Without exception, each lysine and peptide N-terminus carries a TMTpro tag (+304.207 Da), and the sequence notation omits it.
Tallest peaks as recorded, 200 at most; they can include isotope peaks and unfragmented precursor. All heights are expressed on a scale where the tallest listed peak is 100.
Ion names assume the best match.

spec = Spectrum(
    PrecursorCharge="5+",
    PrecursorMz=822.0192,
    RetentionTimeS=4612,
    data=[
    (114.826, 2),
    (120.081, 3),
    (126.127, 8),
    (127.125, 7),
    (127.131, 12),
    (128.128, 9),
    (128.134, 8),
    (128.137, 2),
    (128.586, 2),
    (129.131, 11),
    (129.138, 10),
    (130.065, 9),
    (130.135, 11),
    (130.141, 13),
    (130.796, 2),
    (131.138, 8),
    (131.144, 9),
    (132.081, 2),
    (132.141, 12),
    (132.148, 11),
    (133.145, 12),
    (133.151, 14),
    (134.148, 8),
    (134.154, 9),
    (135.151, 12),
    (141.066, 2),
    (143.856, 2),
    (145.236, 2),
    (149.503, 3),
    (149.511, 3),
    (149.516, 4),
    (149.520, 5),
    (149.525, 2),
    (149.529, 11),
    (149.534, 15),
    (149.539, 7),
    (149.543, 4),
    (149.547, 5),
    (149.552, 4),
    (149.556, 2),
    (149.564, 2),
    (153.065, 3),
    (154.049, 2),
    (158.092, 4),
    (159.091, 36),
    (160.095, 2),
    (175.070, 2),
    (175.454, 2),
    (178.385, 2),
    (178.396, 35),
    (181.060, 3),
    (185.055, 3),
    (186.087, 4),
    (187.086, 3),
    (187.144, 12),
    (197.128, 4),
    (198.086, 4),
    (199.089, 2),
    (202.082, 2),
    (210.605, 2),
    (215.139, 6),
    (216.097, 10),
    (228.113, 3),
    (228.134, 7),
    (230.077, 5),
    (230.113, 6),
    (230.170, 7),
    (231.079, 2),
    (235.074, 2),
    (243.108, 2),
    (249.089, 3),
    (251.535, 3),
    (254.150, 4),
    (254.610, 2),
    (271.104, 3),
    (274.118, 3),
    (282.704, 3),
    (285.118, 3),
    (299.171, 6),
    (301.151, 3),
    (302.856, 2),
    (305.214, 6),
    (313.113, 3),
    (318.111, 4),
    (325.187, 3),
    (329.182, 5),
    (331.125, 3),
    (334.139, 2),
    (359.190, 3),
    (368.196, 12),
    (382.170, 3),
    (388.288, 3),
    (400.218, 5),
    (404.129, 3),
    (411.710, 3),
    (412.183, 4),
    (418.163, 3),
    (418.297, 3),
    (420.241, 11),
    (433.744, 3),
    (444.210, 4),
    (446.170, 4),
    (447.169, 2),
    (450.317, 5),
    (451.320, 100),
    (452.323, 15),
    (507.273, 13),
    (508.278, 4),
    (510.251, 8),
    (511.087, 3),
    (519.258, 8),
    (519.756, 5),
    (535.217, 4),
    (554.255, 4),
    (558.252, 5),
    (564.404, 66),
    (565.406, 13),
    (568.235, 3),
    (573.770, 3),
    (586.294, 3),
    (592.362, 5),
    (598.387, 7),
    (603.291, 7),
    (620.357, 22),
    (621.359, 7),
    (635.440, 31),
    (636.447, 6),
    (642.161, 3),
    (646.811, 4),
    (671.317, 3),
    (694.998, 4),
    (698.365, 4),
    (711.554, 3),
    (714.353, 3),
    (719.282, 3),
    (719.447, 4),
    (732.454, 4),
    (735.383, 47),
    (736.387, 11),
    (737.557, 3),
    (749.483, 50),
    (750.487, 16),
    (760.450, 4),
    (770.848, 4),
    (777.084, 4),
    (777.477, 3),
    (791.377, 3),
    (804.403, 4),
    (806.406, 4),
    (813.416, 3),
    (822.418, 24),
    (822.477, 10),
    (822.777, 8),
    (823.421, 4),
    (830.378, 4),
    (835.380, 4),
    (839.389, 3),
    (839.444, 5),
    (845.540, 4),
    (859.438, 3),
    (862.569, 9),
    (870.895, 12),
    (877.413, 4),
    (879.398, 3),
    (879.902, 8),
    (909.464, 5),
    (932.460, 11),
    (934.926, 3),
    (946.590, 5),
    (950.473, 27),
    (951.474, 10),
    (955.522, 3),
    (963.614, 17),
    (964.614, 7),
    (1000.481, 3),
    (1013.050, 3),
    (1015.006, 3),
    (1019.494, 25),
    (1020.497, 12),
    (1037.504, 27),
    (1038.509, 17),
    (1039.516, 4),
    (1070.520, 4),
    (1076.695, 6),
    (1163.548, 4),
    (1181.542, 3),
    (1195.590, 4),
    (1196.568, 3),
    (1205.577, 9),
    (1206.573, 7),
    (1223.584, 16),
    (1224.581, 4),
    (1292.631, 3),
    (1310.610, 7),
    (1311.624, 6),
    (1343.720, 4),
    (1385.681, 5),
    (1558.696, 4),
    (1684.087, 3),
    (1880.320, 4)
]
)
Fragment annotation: 451.32: y1+, 564.40: y2+, 282.70: y2++, 635.44: y3+, 749.48: y4+, 862.57: y5+, 963.61: y6+, 1076.70: y7+, 420.24: b1+, 507.27: b2+, 620.36: b3+, 735.38: b4+, 950.47: b6+, 1037.50: b7+, 1223.58: b8+, 1310.61: b9+, 1558.70: b11+, 732.45: y4-NH3+, 845.54: y5-NH3+, 946.59: y6-NH3+, 804.40: b5-H2O+, 932.46: b6-H2O+, 1019.49: b7-H2O+, 1205.58: b8-H2O+, 592.36: a3+, 1195.59: a8+, 158.09: NA-CO internal, 186.09: NA internal, 187.14: LT-CO internal, 197.13: LT-H2O internal, 198.09: SQ-H2O internal, 202.08: ND-CO internal, 215.14: LT internal, 216.10: SQ internal, 228.13: NL internal, 230.08: ND internal, 230.11: TQ internal, 231.08: M(+15.99)T-H2O internal, 235.07: SM(+15.99) internal, 243.11: QN internal, 249.09: M(+15.99)T internal, 274.12: SW internal, 299.17: INA internal, 301.15: TQA internal, 313.11: DSQ-H2O internal, 329.18: LTN internal, 331.13: DSQ internal, 400.22: TINA internal, 444.21: LDSQ internal, 159.09: W immonium, 305.21: intact tag, 126.13: reporter, 127.13: reporter, 127.13: reporter, 128.13: reporter, 128.13: reporter, 128.14: reporter, 129.13: reporter, 129.14: reporter, 130.14: reporter, 130.14: reporter, 131.14: reporter, 131.14: reporter, 132.14: reporter, 132.15: reporter, 133.15: reporter, 133.15: reporter, 134.15: reporter, 134.15: reporter, 135.15: reporter, 160.10: W immonium isotope, 452.32: y1+ isotope, 508.28: b2+ isotope, 565.41: y2+ isotope, 621.36: b3+ isotope, 636.45: y3+ isotope, 736.39: b4+ isotope, 750.49: y4+ isotope, 951.47: b6+ isotope, 964.61: y6+ isotope, 1020.50: b7-H2O+ isotope, 1038.51: b7+ isotope, 1039.52: b7+ 2nd isotope, 1206.57: b8-H2O+ isotope, 1224.58: b8+ isotope, 1311.62: b9+ isotope
Top hit: DSLDSQSWSM(+15.99)TQAQLTNDNLQNTMITINALK (95%)
Modified residues: oxidation on M10
Formula: C161[13C]14H287N43[15N]4O61S2
Share of listed intensity explained: 66%
From protein: Vacuolar protein-sorting-associated protein 60 (VPS60, Q03390)
Position in protein: 85-115
Stretches of unproven order: S5-Q6, M10-T11, Q12-M24

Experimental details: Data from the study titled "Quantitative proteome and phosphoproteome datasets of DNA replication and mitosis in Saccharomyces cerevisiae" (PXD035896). Organism: Saccharomyces cerevisiae. Conditions of this sample: strain: W303; material: cells; genotype: wild type; medium: YEPD (yeast extract, peptone, glucose); method: TMT isobaric labelling. The proteins underwent trypsin digestion. Which fragmentation method? HCD.